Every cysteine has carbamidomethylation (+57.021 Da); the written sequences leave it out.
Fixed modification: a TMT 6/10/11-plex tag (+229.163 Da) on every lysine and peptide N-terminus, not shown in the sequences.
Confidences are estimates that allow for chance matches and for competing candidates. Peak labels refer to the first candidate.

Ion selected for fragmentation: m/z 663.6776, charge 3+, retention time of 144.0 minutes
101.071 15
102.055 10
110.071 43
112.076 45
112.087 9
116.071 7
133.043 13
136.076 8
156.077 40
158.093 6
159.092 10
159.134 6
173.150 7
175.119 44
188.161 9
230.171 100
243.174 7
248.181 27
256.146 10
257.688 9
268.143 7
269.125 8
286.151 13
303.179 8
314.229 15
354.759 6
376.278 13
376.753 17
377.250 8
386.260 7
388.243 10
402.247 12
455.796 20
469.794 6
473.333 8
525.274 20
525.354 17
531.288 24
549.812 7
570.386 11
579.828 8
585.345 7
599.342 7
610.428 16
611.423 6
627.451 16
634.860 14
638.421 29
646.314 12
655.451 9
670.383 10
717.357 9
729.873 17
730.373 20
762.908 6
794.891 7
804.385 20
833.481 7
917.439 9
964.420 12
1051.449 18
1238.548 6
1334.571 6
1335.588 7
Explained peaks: y1 (175.119); y2 (303.179); y3 (402.247); y4 (531.288); y5 (646.314); y6 (717.357); y7 (804.385); y8 (964.420); y9 (1051.449); y11 (1334.571); b2^2 (243.174); b4 (655.451); b5^2 (376.753); b6^2 (469.794); b11^2 (729.873); y1-17 (158.093); y2-17 (286.151); b4-17 (638.421); a4 (627.451); imm. Q (101.071); imm. E (102.055); imm. R-17 (112.087); imm. C(cam) (133.043); imm. W (159.092); tag ion (230.171); b11^2 iso1 (730.373)
Hits:
1) VRGLPWSCSADEVQR [very high]
Modified residues: only the fixed ones
Formula: C82[13C]4H138N25[15N]O26S
Calculated mass: 1988.0101 Da
Mass error: +0.4 ppm
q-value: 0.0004
Source protein: Heterogeneous nuclear ribonucleoprotein H (Hnrnph1, O35737)
Location: 15-29
Taxon: Mus musculus

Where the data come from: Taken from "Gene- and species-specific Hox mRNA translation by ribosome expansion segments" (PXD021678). Sample from Mus musculus. Sample details: strain: C3H/10T1/2; material: cell lysate; extract: 4xS1m aptamer RNA pulldown, RNase A eluate. The protease here was trypsin. For these measurements the instrument was LTQ Orbitrap Elite and fragmentation was done by HCD.